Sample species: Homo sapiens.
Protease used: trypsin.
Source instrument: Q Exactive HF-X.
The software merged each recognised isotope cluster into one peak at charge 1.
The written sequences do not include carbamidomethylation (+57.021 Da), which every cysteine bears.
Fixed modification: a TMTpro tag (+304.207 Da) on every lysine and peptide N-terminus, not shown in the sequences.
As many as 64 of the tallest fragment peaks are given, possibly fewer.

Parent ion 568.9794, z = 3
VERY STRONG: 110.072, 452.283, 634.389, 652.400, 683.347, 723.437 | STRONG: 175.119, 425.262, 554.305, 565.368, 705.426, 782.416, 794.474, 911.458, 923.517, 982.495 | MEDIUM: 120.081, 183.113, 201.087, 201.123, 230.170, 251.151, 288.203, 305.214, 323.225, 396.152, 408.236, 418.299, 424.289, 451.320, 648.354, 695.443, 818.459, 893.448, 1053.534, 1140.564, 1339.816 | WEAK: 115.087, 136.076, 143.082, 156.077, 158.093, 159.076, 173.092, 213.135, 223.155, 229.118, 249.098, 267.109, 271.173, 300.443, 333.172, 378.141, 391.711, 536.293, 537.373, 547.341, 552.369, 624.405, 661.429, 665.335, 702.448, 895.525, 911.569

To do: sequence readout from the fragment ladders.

From precursor m/z 568.9794 and charge 3+, the neutral mass comes to 1703.916 Da.

y ions in order from the C-terminus, measured from water plus a proton (19.018):
y1 175.119: +156.101 = R
y2 288.203: +113.084 = L/I
y3 425.262: +137.059 = H
y4 554.305: +129.043 = E
y5 683.347: +129.042 = E
y6 782.416: +99.069 = V
y7 911.458: +129.042 = E
y8 982.495: +71.037 = A
y9 1053.534: +71.039 = A
y10 1140.564: +87.030 = S
From the end of the y ladder to the whole peptide (MH+): 564.36 = possibly F + L/I, after taking off the terminal +304.21

b series, reading in from the N-terminus, initial value a proton (1.007):
b1 452.283: +451.276 = F with the terminal +304.21
b2 565.368: +113.085 = L/I
b3 652.400: +87.032 = S
b4 723.437: +71.037 = A
b5 794.474: +71.037 = A
b6 923.517: +129.043 = E

FLSAAEVEEHLR matches; calculated mass 1703.917 Da. The masses do not tell L from I, so that choice is not read from the ladders.

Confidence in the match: 99%
Peak annotations: immonium H at 110.072, internal-AA-CO at 115.087, immonium F at 120.081, internal-AA at 143.082, y1-NH3 at 158.093, internal-SA at 159.076, internal-AE-CO at 173.092, y1 at 175.119, internal-LS-H2O at 183.113, internal-AE at 201.087, internal-LS at 201.123, y3++ at 213.135, internal-HL-CO at 223.155, internal-EV at 229.118, internal-EH-H2O at 249.098, internal-HL at 251.151, internal-EH at 267.109, y2-NH3 at 271.173, y2 at 288.203, whole tag at 305.214, y5-H2O++ at 333.172, internal-EEH-H2O at 378.141, y6++ at 391.711, internal-EEH at 396.152, y3-NH3 at 408.236, a1 at 424.289, y3 at 425.262, b1 at 452.283, y4-H2O at 536.293, a2 at 537.373, y4 at 554.305, b2 at 565.368, a3 at 624.405, b3-H2O at 634.389, b3 at 652.400, y5-H2O at 665.335, y5 at 683.347, a4 at 695.443, b4-H2O at 705.426, b4 at 723.437, y6 at 782.416, b5 at 794.474, y7-H2O at 893.448, a6 at 895.525, y7 at 911.458, b6 at 923.517, y8 at 982.495, y9 at 1053.534, y10 at 1140.564